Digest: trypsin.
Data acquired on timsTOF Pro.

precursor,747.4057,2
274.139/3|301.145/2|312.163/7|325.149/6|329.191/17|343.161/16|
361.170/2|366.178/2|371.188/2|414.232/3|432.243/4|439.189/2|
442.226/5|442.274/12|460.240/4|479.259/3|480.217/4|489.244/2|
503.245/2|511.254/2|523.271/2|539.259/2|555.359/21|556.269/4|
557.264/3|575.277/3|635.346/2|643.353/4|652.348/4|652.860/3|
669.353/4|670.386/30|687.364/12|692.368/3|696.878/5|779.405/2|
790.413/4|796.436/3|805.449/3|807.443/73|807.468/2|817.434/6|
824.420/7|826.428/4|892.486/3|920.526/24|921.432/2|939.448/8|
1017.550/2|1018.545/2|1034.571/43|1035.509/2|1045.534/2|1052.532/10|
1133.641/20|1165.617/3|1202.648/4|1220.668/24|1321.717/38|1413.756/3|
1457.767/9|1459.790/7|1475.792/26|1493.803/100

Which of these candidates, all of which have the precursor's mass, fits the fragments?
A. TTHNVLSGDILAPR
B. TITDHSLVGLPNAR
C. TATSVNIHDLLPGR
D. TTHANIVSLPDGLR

Candidate C: TATSVNIHDLLPGR.

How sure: high
Ions assigned:
b3	274.14
y3-NH3	312.16
y3	329.19
b4-H2O	343.16
b4	361.17
int IHD	366.18
int SVNI	414.23
a5	432.24
b5-H2O	442.23
y4	442.27
b5	460.24
int IHDL	479.26
int NIHD	480.22
y5	555.36
b6-H2O	556.27
b7-H2O	669.35
y6	670.39
b7	687.36
y13++	696.88
y7-NH3	790.41
y7	807.44
b8	824.42
y8	920.53
b9-H2O	921.43
b9	939.45
y9-NH3	1017.55
y9-NH3 iso1	1018.55
y9	1034.57
b10-NH3	1035.51
b10	1052.53
y10	1133.64
b11	1165.62
y11-H2O	1202.65
y11	1220.67
y12	1321.72
precursor	1493.80